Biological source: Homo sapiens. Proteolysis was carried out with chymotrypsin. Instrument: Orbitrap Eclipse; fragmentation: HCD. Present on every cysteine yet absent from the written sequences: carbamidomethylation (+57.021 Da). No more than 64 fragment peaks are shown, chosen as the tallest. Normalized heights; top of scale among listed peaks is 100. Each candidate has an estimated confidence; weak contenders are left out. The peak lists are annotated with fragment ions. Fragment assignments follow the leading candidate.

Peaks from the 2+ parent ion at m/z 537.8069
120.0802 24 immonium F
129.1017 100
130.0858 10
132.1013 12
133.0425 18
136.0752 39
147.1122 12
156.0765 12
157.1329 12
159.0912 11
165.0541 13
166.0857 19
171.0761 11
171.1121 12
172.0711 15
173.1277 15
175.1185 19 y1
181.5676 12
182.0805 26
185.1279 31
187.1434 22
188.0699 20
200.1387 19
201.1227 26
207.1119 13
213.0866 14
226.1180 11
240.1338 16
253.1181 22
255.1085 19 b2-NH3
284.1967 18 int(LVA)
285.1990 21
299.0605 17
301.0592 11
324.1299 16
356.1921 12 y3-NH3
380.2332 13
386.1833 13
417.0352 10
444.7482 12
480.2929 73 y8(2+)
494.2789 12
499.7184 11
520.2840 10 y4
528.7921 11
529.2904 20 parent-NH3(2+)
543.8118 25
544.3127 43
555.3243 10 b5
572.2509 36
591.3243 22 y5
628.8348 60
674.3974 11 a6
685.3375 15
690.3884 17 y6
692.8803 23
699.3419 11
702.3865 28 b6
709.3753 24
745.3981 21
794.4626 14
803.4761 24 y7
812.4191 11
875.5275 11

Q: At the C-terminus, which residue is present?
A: Arginine [R].

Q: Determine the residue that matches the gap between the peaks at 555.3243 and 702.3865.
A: The match is phenylalanine (F): gap 147.0622, residue mass 147.0684.

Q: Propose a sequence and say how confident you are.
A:
1. DRLVAFPTR (very strong)

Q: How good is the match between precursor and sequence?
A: Referenced to the computed m/z of 537.8064, the error is +1.0 ppm.

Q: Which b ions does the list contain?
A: b5 and b6.

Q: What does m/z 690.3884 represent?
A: The annotation at m/z 690.3884 is y6, which stands for the last 6 residues (VAFPTR), charge 1+.